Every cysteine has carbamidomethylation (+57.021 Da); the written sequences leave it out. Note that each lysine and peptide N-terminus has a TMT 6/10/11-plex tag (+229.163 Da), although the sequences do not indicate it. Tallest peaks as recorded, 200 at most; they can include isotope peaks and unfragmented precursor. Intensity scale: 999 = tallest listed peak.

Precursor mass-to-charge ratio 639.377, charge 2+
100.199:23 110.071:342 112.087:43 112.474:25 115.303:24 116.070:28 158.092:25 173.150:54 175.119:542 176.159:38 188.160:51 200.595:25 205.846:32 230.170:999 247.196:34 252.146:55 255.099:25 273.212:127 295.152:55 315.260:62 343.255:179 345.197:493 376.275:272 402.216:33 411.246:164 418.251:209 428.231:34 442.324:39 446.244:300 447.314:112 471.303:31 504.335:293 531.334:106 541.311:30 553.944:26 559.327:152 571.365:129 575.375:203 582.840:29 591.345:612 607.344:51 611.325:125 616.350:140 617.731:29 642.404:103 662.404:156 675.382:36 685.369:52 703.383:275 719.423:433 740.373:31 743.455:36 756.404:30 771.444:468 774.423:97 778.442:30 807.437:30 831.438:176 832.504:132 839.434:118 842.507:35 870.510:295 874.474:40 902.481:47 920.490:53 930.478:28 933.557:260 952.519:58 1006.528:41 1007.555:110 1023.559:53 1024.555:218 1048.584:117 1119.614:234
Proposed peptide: DTLGSAGAK
Confidence: confident, 99%
PTMs: only the fixed ones
Chemical formula: C49[13C]8H98N12[15N]2O18
Calculated mass: 1276.7393 Da
Protein: Acyl-CoA dehydrogenase family member 11 (ACAD11, Q709F0)
Residues: 696-704
Neutral mass: 1276.739 Da
Termini: one end was not made by the enzyme
Residues the ladder does not order: none
Annotation:
230.170	whole tag
345.197	b1
376.275	y1
418.251	a2
428.231	b2-H2O
446.244	b2
447.314	y2
504.335	y3
531.334	a3
541.311	b3-H2O
559.327	b3
575.375	y4
616.350	b4
662.404	y5
685.369	b5-H2O
703.383	b5
719.423	y6
756.404	b6-H2O
774.423	b6
831.438	b7
832.504	y7
902.481	b8
933.557	y8

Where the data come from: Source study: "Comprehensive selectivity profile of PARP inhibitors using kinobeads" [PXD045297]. The sample was sourced from Homo sapiens. Digestion of the proteins employed trypsin.